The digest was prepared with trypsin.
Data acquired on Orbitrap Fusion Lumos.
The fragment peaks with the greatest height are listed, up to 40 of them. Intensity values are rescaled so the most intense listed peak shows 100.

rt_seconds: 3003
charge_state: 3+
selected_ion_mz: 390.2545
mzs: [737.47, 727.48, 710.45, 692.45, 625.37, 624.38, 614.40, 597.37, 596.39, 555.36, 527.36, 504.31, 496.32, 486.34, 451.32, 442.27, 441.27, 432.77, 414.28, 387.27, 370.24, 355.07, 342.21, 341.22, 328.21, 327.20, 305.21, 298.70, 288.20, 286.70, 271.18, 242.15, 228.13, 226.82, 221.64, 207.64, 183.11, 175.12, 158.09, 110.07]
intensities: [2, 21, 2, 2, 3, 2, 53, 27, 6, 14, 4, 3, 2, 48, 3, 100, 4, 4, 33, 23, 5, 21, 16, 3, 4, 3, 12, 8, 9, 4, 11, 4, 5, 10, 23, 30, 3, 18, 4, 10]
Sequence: (tmtpro)-HIQVVLR
Conf.: almost certain, 99%
Formula: C47[13C]7H94N14[15N]2O12; Error: +0.3 ppm; Matched intensity: 80%; Cleavages seen: 6 of 6; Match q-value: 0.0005; Stretches of unproven order: none
Explained peaks: 442.27: b1, 614.40: y5, 486.34: y4, 414.28: a1, 597.37: y5-17, 221.64: b1^2, 387.27: y3, 727.48: y6, 175.12: y1, 342.21: b3^2, 555.36: b2, 305.21: intact tag, 271.18: y2-17, 110.07: immonium H, 288.20: y2, 370.24: y3-17, 228.13: int QV, 527.36: a2, 242.15: int IQ, 158.09: y1-17, 327.20: int QVV, 341.22: int IQV, 710.45: y6-17